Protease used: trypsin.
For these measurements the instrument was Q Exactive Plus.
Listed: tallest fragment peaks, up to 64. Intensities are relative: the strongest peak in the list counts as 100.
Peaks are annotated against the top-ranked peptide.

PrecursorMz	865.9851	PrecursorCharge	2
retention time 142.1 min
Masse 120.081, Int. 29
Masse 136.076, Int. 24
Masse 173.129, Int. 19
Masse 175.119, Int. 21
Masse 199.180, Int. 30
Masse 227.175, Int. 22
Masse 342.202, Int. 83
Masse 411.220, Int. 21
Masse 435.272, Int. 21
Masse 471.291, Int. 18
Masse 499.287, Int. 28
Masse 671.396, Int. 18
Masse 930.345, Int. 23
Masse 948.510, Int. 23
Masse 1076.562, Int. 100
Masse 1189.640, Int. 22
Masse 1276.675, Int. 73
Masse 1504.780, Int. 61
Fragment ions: [(1076.56, "y8"), (342.20, "b3"), (1276.68, "y10"), (1504.78, "y12"), (199.18, "a2"), (120.08, "F immonium"), (136.08, "Y immonium"), (948.51, "y7"), (227.18, "b2"), (1189.64, "y9"), (435.27, "y3"), (175.12, "y1"), (671.40, "y5")]
Top hit: LIDLSIQNYHVFLR
Reliability: 99%
Mods: none | Mass error: +2.4 ppm | Share of listed intensity explained: 83% | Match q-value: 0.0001